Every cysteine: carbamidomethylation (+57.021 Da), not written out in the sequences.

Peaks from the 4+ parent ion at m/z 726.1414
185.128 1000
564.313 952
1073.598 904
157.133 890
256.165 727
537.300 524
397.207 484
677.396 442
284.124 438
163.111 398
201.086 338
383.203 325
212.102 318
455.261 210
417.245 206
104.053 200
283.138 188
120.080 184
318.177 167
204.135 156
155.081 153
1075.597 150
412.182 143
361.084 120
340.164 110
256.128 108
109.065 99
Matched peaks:
204.14	y2 +GK
318.18	y3 +N
417.25	y4 +V
564.31	y5 +F
677.40	y6 +I
1073.60	y10
537.30	y10++
185.13	b2 +AL
256.17	b3 +A
455.26	b6 +AGA
157.13	a2
155.08	int(PG)
201.09	int(AE)
284.12	int(PGE)
397.21	int(PGEL)
104.05	imm(M)
120.08	imm(F)
Peptide candidates:
- ALAAGASTAMLGSLLAGTAEAPGELIFVNGK: 0.90
Mods: none; Intensity explained: 80%; Precursor neutral mass: 2900.536 Da; Residues the ladder does not order: A1-L2, A4-A6, S7-A21, P22-L25, G30-K31

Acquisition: Experimental condition: organism: Mycobacterium smegmatis; material: cell lysate immunoprecipitate; treatment: anti-FLAG pull-down; time: 12 h growth. The peptides result from digestion with trypsin. Instrument = orbitrap; fragmentation = HCD.